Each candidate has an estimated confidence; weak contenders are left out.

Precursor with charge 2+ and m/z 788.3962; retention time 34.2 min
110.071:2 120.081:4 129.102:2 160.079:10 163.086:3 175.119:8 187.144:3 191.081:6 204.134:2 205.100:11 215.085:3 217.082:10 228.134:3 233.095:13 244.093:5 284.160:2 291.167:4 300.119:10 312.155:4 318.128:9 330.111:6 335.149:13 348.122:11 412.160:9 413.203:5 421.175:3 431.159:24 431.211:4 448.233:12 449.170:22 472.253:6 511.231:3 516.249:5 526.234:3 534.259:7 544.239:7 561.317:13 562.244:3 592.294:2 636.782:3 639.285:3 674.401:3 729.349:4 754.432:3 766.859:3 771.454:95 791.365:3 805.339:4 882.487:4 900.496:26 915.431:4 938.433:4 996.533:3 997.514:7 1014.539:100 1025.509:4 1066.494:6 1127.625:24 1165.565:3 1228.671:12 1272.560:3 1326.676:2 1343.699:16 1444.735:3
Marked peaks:
  1014.539 y8
  771.454 y6
  900.496 y7
  1127.625 y9
  431.159 b4-H2O
  449.170 b4
  1343.699 y11
  561.317 y4
  335.149 y2
  233.095 b2
  448.233 y3
  1228.671 y10
  205.100 a2
  348.122 b3
  217.082 internal TD
  300.119 internal TDT-H2O
  318.128 internal TDT
  175.119 y1
  544.239 b5-H2O
  997.514 y8-NH3
  330.111 b3-H2O
  244.093 internal NE
  805.339 b7
  431.211 y3-NH3
  882.487 y7-H2O
  996.533 y8-H2O
  421.175 a4
  674.401 y5
  215.085 b2-H2O
  1444.735 y12
  228.134 internal IN
  754.432 y6-NH3
  1326.676 y11-NH3
Proposed sequence: MTDTINEPILLC[+57.0215]R (very high)
Monoisotopic mass: 1574.7796 Da
Precursor error: -1.1 ppm
Matched intensity: 80%
Bond coverage: 12 of 12
Protein's organism: Homo sapiens

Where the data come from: Source organism: Homo sapiens. Experimental condition: run type: fraction series; strain: Hep3B; material: cells; health: hepatocellular carcinoma; method: Q Exactive, data-dependent LC-MS/MS; fraction: fraction 6. Peptide fragmentation: HCD.